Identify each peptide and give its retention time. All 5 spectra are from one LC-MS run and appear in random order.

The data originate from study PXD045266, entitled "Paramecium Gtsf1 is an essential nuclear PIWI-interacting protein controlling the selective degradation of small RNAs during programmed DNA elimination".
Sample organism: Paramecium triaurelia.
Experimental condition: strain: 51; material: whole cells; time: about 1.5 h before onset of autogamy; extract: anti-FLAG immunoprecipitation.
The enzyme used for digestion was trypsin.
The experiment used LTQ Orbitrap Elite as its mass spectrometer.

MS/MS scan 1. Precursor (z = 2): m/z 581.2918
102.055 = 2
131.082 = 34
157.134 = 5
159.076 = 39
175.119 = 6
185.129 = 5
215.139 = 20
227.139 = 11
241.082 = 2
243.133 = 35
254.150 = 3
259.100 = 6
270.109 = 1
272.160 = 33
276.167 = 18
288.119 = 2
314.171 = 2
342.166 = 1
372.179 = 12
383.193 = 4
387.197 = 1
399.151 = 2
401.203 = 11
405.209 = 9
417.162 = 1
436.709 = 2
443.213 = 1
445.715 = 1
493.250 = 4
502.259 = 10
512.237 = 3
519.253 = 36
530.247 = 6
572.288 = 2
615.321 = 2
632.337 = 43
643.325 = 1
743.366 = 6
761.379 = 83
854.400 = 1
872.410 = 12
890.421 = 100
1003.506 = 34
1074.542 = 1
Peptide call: SALEELNQ[Deamidated]TR
Estimated confidence: 0.98
Fragment matches:
* 102.055 = imm(E)
* 131.082 = a2+
* 157.134 = int(AL-CO)
* 159.076 = b2+
* 175.119 = y1+
* 185.129 = int(AL)
* 215.139 = int(LE-CO)
* 243.133 = int(LE)
* 254.150 = b3-H2O+
* 272.160 = b3+
* 276.167 = y2+
* 314.171 = int(ALE)
* 372.179 = int(LEE)
* 383.193 = b4-H2O+
* 387.197 = y3-H2O+
* 401.203 = b4+
* 405.209 = y3+
* 436.709 = y7-H2O++
* 443.213 = int(ALEE)
* 445.715 = y7++
* 493.250 = y8-H2O++
* 502.259 = y8++
* 512.237 = b5-H2O+
* 519.253 = y4+
* 530.247 = b5+
* 572.288 = precursor-H2O++
* 632.337 = y5+
* 643.325 = b6+
* 743.366 = y6-H2O+
* 761.379 = y6+
* 872.410 = y7-H2O+
* 890.421 = y7+
* 1003.506 = y8+
* 1074.542 = y9+
tR = 46.0 min

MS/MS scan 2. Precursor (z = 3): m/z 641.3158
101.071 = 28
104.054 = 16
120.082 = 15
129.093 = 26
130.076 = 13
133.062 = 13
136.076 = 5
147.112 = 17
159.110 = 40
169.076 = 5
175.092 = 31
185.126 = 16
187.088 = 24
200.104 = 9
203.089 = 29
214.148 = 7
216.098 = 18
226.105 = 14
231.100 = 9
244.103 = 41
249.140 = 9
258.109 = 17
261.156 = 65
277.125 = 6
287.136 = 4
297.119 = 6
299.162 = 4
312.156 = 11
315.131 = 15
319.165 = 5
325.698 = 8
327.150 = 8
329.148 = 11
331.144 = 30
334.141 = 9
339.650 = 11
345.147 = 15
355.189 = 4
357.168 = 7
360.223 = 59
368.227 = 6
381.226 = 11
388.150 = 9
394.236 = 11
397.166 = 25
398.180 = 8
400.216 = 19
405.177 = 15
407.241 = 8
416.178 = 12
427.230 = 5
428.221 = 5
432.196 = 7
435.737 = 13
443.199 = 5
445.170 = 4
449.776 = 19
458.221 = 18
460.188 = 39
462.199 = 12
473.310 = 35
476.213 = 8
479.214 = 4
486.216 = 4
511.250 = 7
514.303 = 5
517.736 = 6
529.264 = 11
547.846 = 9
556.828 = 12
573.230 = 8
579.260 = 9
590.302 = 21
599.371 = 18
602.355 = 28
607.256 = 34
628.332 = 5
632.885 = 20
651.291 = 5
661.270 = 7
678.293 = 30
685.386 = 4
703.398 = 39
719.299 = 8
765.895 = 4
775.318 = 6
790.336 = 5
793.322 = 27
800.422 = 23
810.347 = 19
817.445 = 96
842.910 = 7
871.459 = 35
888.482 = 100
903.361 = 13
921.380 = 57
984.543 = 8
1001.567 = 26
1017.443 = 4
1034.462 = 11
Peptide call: MAQEFAN[Deamidated]QLANTEIVNK
Estimated confidence: 0.98
Fragment matches:
* 101.071 = imm(Q)
* 104.054 = imm(M)
* 120.082 = imm(F)
* 147.112 = y1+
* 175.092 = a2+
* 200.104 = int(AQ)
* 216.098 = int(NT)
* 231.100 = int(TE)
* 258.109 = int(QE)
* 261.156 = y2+
* 287.136 = int(ANT)
* 315.131 = int(AN[Deamidated]Q)
* 329.148 = int(AQE)
* 331.144 = b3+
* 334.141 = int(FAN[Deamidated])
* 360.223 = y3+
* 400.216 = y7-H2O++
* 405.177 = int(QEF)
* 416.178 = int(ANTE)
* 427.230 = int(QLAN)
* 432.196 = a4+
* 435.737 = y8-H2O++
* 460.188 = b4+
* 462.199 = int(FAN[Deamidated]Q)
* 473.310 = y4+
* 476.213 = int(AQEF)
* 579.260 = a5+
* 602.355 = y5+
* 607.256 = b5+
* 661.270 = b6-NH3+
* 678.293 = b6+
* 685.386 = y6-H2O+
* 703.398 = y6+
* 775.318 = b7-H2O+
* 793.322 = b7+
* 800.422 = y7-NH3+
* 817.445 = y7+
* 871.459 = y8-NH3+
* 888.482 = y8+
* 903.361 = b8-H2O+
* 921.380 = b8+
* 984.543 = y9-NH3+
* 1001.567 = y9+
* 1017.443 = b9-NH3+
* 1034.462 = b9+
tR = 77.7 min

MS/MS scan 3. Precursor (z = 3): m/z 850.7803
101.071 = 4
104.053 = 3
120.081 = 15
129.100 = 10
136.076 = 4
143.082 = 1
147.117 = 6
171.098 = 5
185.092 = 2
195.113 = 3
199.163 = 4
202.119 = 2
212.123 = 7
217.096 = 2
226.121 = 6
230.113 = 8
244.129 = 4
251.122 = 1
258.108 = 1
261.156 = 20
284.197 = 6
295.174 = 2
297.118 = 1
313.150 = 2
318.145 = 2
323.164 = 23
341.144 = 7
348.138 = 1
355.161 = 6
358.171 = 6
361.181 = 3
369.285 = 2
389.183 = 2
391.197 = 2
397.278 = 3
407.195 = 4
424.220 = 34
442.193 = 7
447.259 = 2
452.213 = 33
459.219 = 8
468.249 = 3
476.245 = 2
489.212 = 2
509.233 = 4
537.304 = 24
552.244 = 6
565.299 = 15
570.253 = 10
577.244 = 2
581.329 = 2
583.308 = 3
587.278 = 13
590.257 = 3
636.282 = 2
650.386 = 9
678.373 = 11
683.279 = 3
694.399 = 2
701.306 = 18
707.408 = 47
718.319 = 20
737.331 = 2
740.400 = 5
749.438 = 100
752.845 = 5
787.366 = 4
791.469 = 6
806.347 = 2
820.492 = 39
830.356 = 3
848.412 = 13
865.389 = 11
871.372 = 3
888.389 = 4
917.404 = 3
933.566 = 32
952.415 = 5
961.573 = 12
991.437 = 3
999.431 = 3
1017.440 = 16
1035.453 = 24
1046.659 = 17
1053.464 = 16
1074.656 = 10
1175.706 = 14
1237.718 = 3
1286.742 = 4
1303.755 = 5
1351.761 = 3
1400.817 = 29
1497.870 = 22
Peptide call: QTQTQMFSTPPQQ[Deamidated]LILGIIYNK
Estimated confidence: 0.95
Fragment matches:
* 101.071 = a1+
* 104.053 = imm(M)
* 120.081 = imm(F)
* 136.076 = imm(Y)
* 195.113 = int(PP)
* 202.119 = a2+
* 230.113 = b2+
* 244.129 = y2-NH3+
* 258.108 = int(QQ[Deamidated])
* 261.156 = y2+
* 284.197 = int(ILG)
* 341.144 = b3-NH3+
* 355.161 = int(PQQ[Deamidated])
* 358.171 = b3+
* 391.197 = int(IYN)
* 397.278 = int(LILG)
* 407.195 = y3-NH3+
* 424.220 = y3+
* 442.193 = b4-NH3+
* 447.259 = int(GIIY)
* 452.213 = int(PPQQ[Deamidated])
* 459.219 = b4+
* 489.212 = int(QTQM)
* 537.304 = y4+
* 565.299 = int(PPQQ[Deamidated]L)
* 570.253 = b5-NH3+
* 581.329 = int(PQQ[Deamidated]LI)
* 587.278 = b5+
* 650.386 = y5+
* 707.408 = y6+
* 718.319 = b6+
* 749.438 = y13++
* 820.492 = y7+
* 865.389 = b7+
* 933.566 = y8+
* 952.415 = b8+
* 1035.453 = b9-H2O+
* 1046.659 = y9+
* 1053.464 = b9+
* 1175.706 = y10+
* 1286.742 = y11-NH3+
* 1303.755 = y11+
* 1400.817 = y12+
* 1497.870 = y13+
tR = 142.8 min

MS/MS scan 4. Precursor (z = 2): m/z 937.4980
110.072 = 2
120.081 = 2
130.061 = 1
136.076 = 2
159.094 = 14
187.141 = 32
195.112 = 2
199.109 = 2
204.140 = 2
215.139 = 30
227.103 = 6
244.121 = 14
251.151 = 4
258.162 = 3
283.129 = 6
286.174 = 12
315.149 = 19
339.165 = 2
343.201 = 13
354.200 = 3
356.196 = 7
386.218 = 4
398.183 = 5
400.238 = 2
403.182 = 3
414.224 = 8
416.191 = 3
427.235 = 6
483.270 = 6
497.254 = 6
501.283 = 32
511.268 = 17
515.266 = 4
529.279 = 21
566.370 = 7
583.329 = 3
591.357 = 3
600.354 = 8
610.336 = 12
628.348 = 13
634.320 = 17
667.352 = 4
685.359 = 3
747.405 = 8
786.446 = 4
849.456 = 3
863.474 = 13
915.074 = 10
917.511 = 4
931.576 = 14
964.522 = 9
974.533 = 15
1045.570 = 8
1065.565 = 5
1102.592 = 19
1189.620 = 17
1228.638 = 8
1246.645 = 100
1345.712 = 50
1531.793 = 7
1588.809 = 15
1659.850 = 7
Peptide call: TLAGWVGSGAGGIIHLTTY
Estimated confidence: 0.99
Fragment matches:
* 110.072 = imm(H)
* 136.076 = imm(Y)
* 159.094 = imm(W)
* 215.139 = b2+
* 251.151 = int(IH)
* 283.129 = y2+
* 286.174 = b3+
* 343.201 = b4+
* 501.283 = a5+
* 511.268 = b5-H2O+
* 529.279 = b5+
* 600.354 = a6+
* 610.336 = b6-H2O+
* 628.348 = b6+
* 634.320 = y5+
* 667.352 = b7-H2O+
* 747.405 = y6+
* 917.511 = y8+
* 974.533 = y9+
* 1045.570 = y10+
* 1102.592 = y11+
* 1189.620 = y12+
* 1228.638 = y13-H2O+
* 1246.645 = y13+
* 1345.712 = y14+
* 1531.793 = y15+
* 1588.809 = y16+
* 1659.850 = y17+
tR = 116.1 min

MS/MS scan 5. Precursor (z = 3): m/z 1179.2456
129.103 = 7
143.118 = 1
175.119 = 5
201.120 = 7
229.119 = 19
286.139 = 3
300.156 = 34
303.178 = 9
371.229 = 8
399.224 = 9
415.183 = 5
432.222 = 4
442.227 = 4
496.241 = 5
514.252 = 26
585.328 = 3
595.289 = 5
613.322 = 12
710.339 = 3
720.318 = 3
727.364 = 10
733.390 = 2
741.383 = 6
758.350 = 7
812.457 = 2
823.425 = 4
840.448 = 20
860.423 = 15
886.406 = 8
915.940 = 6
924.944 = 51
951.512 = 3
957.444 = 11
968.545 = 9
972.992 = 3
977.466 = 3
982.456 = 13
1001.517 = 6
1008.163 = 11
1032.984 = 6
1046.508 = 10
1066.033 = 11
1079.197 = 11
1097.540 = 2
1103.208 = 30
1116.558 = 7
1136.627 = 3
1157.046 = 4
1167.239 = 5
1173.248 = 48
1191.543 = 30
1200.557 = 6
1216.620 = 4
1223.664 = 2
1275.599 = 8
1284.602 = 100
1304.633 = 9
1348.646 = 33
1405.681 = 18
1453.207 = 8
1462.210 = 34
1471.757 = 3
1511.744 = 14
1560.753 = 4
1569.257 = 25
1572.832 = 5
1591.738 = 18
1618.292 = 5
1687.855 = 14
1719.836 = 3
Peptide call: VEAVDVNLKPASTFTN[Deamidated]EKGETISFAQYYEQR
Estimated confidence: 0.98
Fragment matches:
* 175.119 = y1+
* 229.119 = b2+
* 286.139 = int(AVD)
* 300.156 = b3+
* 303.178 = y2+
* 371.229 = a4+
* 399.224 = b4+
* 415.183 = int(EAVD)
* 432.222 = y3+
* 496.241 = b5-H2O+
* 514.252 = b5+
* 585.328 = a6+
* 595.289 = y4+
* 613.322 = b6+
* 710.339 = b7-NH3+
* 727.364 = b7+
* 758.350 = y5+
* 812.457 = a8+
* 823.425 = b8-NH3+
* 840.448 = b8+
* 860.423 = y14++
* 886.406 = y6+
* 915.940 = y15-H2O++
* 924.944 = y15++
* 951.512 = b9-NH3+
* 957.444 = y7+
* 968.545 = b9+
* 972.992 = b18++
* 982.456 = y16++
* 1001.517 = b19++
* 1032.984 = y17++
* 1066.033 = b20++
* 1103.208 = y29+++
* 1116.558 = b21++
* 1136.627 = b11+
* 1157.046 = y19++
* 1173.248 = precursor-H2O+++
* 1191.543 = y9+
* 1200.557 = y20++
* 1216.620 = b23++
* 1223.664 = b12+
* 1275.599 = y22-H2O++
* 1284.602 = y22++
* 1304.633 = y10+
* 1348.646 = y23++
* 1405.681 = y11+
* 1453.207 = y25-H2O++
* 1462.210 = y25++
* 1511.744 = y26++
* 1560.753 = y27-NH3++
* 1569.257 = y27++
* 1572.832 = b15+
* 1591.738 = y13+
* 1687.855 = b16+
* 1719.836 = y14+
tR = 90.8 min